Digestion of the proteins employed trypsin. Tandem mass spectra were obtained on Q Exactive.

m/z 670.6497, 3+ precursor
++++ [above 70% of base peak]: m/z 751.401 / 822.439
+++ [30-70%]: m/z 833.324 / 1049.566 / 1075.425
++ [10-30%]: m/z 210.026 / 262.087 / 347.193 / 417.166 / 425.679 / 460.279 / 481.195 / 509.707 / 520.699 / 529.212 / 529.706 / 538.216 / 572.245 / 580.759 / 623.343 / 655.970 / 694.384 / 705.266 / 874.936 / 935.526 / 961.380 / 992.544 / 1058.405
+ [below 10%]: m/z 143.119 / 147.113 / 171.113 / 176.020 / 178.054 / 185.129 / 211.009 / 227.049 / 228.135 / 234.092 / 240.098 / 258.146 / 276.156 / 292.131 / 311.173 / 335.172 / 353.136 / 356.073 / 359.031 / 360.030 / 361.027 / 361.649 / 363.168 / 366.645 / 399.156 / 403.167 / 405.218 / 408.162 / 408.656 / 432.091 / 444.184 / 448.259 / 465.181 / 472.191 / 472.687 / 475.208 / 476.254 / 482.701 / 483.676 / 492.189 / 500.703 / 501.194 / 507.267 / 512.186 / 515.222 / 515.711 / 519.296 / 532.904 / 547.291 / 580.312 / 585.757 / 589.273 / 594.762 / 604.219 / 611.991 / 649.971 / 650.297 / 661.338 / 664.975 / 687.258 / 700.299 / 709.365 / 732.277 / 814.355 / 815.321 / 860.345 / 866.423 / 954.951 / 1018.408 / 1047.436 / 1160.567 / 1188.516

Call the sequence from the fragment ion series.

For precursor m/z 670.6497 and charge 3+: neutral mass 2008.927 Da.

We read the y series from the C-terminus, starting from water plus a proton (19.018):
y1 147.113: +128.095 = K
y2 276.156: +129.043 = E
y3 347.193: +71.037 = A
y4 460.279: +113.086 = L/I
y5 623.343: +163.064 = Y
y6 694.384: +71.041 = A
y7 751.401: +57.017 = G
y8 822.439: +71.038 = A
y9 935.526: +113.087 = L/I
y10 992.544: +57.018 = G
y11 1049.566: +57.022 = G
From the last y ion to the whole peptide (MH+): 960.37 = residues not identified by this step

The b series goes from the N-terminus, and its starting value is a proton (1.007):
b2 262.087: +261.080 = a gap consistent with C(+57.02) + T, or M(+15.99) + N
b4 475.208: +213.121 = a gap consistent with G + R, or N + V
b6 705.266: +230.058 = perhaps D + D
b7 833.324: +128.058 = Q
b8 961.380: +128.056 = Q
b9 1018.408: +57.028 = G
b10 1075.425: +57.017 = G
b11 1188.516: +113.091 = L/I

So far the sequence reads <gap 261.080><gap 213.121><gap 230.058>QQGGLAGAYLAEK, with masses in place of the unread parts. L = Leu or Ile.

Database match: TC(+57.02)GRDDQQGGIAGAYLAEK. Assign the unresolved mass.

261.080 = TC(+57.02) (calculated 261.078)
213.121 = GR (calculated 213.123)
230.058 = DD (calculated 230.054)
Calculated mass 2008.927 Da; observed 2008.927 Da.

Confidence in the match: very strong
Assignments: 143.119 internal-GI-CO, 147.113 y1, 171.113 internal-GI, 185.129 internal-IA, 228.135 internal-GGI, 234.092 a2, 258.146 y2-H2O, 262.087 b2, 276.156 y2, 292.131 internal-GAY, 347.193 y3, 353.136 b6++, 363.168 internal-AGAY, 405.218 internal-GAYL, 408.162 b7-H2O++, 408.656 b7-NH3++, 417.166 b7++, 444.184 internal-GRDD, 460.279 y4, 472.191 b8-H2O++, 472.687 b8-NH3++, 475.208 b4, 481.195 b8++, 500.703 b9-H2O++, 501.194 b9-NH3++, 509.707 b9++, 515.222 internal-RDDQ, 529.212 b10-H2O++, 529.706 b10-NH3++, 538.216 b10++, 580.312 y12-H2O++, 585.757 b11-H2O++, 594.762 b11++, 623.343 y5, 664.975 parent-NH3+++, 687.258 b6-H2O, 694.384 y6, 705.266 b6, 751.401 y7, 815.321 b7-H2O, 822.439 y8, 833.324 b7, 866.423 y17-NH3++, 874.936 y17++, 935.526 y9, 954.951 y18++, 961.380 b8, 992.544 y10, 1018.408 b9, 1047.436 a10, 1049.566 y11, 1058.405 b10-NH3, 1075.425 b10, 1188.516 b11